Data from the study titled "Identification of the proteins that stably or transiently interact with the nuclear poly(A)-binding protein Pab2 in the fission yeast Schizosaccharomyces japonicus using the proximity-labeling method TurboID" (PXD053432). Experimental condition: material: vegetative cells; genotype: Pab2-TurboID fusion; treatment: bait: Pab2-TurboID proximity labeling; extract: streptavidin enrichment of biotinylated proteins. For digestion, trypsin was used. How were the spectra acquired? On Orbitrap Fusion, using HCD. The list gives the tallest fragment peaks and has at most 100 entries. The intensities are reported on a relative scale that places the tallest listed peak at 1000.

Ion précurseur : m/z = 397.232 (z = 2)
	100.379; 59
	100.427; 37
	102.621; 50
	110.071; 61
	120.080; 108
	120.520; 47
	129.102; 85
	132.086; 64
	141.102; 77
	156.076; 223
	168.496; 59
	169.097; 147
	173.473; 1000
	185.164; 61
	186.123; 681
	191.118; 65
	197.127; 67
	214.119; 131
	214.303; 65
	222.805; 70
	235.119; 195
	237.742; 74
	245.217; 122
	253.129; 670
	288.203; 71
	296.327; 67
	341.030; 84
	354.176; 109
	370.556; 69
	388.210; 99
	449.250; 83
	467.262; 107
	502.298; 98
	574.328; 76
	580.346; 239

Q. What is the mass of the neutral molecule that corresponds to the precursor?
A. A neutral mass of 792.449 Da follows from (m/z − 1.00728) × 2.

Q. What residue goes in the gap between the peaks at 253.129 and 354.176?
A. It works out to 101.047, which fits threonine (T) (residue mass 101.048).

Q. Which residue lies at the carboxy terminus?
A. Histidine, H.

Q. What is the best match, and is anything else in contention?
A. {"NVILTPH": "confident, 99%"}

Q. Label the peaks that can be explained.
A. 110.071 [imm. H], 156.076 [y1], 186.123 [a2], 214.119 [b2], 235.119 [y2-H2O], 253.129 [y2], 354.176 [y3], 449.250 [y4-H2O], 467.262 [y4], 580.346 [y5]

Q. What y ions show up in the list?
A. y1, y2, y3, y4 and y5.

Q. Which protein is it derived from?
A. phosphoglycerate dehydrogenase (ser3, B6K248), residues 338 to 344.